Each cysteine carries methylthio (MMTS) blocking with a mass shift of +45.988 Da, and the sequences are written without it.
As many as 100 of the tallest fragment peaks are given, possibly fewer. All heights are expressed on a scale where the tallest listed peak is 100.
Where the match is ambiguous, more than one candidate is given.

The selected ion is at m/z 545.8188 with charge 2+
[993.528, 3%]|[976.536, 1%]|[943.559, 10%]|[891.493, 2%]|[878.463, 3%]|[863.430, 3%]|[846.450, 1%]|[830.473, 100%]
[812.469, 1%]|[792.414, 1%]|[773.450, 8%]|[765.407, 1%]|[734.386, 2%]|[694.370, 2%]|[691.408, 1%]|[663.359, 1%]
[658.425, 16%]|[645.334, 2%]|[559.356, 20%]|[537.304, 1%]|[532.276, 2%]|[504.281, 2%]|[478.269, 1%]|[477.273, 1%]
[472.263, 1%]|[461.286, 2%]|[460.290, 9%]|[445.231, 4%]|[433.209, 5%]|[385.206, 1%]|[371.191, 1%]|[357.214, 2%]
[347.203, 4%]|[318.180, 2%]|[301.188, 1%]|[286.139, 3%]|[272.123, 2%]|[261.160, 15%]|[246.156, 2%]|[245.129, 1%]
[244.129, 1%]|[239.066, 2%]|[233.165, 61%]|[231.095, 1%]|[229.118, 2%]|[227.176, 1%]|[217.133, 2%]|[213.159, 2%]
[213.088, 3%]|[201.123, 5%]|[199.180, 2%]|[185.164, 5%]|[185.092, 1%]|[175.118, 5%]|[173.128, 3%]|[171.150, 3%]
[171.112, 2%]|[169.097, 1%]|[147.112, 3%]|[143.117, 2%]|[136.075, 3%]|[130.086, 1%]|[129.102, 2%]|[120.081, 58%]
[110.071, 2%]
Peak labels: 120.081 imm. F | 143.117 internal LG-CO | 171.112 internal LG | 175.118 y1 | 185.164 internal VL-CO | 213.159 internal VL | 233.165 a2 | 246.156 y2 | 261.160 b2 | 272.123 internal GDV | 286.139 internal LGD | 318.180 b3 | 347.203 y3 | 371.191 internal GDVV | 385.206 internal LGDV | 433.209 b4 | 460.290 y4 | 504.281 a5 | 532.276 b5 | 537.304 p-NH3 2+ | 559.356 y5 | 658.425 y6 | 773.450 y7 | 812.469 y8-H2O | 830.473 y8 | 943.559 y9
Candidate: FLGDVVLTAR - confident, 99%
Modifications: none
Monoisotopic mass: 1089.6182 Da
Mass error: +4.4 ppm
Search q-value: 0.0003
Stretches of unproven order: none

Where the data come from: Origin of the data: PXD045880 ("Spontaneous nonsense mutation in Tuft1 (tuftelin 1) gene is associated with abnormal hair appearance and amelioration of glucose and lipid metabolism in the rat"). Organism: Rattus norvegicus. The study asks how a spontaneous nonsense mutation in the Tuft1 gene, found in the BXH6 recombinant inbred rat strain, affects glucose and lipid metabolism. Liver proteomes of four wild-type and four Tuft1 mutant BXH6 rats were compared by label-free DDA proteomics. The sample: strain: BXH6 recombinant inbred; material: liver; genotype: wild type. The digestion used trypsin. Run on Orbitrap Exploris 480, fragmented with HCD.